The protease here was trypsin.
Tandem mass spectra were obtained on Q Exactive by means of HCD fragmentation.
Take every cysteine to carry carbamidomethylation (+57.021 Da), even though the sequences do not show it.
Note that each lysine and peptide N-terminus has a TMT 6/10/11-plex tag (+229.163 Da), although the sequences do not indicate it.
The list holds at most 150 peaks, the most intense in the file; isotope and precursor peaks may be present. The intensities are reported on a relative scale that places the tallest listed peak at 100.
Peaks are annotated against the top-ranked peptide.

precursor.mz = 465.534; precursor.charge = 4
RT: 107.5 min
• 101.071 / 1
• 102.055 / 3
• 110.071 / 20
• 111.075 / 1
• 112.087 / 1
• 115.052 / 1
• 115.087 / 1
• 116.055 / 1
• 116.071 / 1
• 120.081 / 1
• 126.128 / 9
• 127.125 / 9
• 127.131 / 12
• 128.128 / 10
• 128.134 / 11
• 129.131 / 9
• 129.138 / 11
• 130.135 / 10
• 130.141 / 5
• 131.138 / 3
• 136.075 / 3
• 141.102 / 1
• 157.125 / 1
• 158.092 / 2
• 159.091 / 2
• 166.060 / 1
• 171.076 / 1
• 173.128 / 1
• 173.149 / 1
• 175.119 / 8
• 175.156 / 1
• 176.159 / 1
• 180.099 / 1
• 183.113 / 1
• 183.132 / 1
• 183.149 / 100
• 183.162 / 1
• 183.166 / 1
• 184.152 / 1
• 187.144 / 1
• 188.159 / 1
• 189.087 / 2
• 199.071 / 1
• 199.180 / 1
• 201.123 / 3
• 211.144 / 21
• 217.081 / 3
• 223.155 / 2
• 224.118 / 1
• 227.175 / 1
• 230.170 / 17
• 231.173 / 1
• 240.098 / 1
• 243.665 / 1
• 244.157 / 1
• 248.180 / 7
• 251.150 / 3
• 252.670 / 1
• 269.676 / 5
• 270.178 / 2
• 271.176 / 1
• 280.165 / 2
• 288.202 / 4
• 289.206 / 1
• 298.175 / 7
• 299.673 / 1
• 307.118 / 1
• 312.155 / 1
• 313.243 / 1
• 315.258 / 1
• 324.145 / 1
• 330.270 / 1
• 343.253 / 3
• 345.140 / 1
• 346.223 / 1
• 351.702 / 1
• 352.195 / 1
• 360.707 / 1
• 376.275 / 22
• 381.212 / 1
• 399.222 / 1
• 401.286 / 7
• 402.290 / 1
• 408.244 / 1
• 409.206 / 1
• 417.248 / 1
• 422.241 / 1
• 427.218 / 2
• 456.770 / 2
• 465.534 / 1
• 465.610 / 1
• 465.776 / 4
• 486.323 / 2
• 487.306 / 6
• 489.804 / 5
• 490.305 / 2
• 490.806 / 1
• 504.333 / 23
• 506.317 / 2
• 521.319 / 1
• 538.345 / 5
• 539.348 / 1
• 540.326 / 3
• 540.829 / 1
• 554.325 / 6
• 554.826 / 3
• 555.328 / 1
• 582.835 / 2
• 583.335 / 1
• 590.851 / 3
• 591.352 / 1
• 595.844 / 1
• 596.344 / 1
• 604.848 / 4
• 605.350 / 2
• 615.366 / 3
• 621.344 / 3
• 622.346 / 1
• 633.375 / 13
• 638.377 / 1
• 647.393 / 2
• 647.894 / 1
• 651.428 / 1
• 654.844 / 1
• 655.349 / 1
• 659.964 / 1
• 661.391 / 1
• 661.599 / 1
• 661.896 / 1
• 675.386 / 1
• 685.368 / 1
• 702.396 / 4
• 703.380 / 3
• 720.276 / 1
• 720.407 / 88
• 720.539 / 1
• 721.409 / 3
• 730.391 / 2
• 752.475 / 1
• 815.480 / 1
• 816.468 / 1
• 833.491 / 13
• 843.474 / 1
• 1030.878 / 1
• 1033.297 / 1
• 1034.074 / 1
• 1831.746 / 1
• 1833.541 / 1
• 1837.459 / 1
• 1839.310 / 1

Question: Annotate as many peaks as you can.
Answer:
y1 +R	175.119
y2 +L	288.202
y3 +L	401.286
y4 +H	538.345
y4^2	269.676
y5 +L	651.428
y6 +T	752.475
b1 +I	343.253
b2 +Y	506.317
b3 +D	621.344
b4^2 +K	489.804
b5^2 +E	554.325
b6^2 +T	604.848
b7^2 +L	661.391
y1-17	158.092
y2-17	271.176
y4-17	521.319
b6-18^2	595.844
a1	315.258
p^4	465.534
imm. E	102.055
imm. H	110.071
imm. R-17	112.087
imm. Y	136.075
cleaved tag	230.170
reporter	126.128
reporter	127.125
reporter	127.131
reporter	128.128
reporter	128.134
reporter	129.131
reporter	129.138
reporter	130.135
reporter	130.141
reporter	131.138
imm. H 13C	111.075
cleaved tag 13C	231.173
y4^2 13C	270.178
y2 13C	289.206
y3 13C	402.290
b4^2 13C	490.305
b4^2 13C2	490.806
y4 13C	539.348
b5^2 13C	554.826
b5^2 13C2	555.328
b6-18^2 13C	596.344
b6^2 13C	605.350
b3 13C	622.346
b7^2 13C	661.896

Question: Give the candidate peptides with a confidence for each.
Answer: IYDKETLHLLR (prob. 0.99)

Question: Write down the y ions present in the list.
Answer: y1, y2, y3, y4, y5 and y6.

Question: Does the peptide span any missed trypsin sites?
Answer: 1: after K4.

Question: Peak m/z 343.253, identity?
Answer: It is b1 at m/z 343.253: the first residue (I), charge 1+.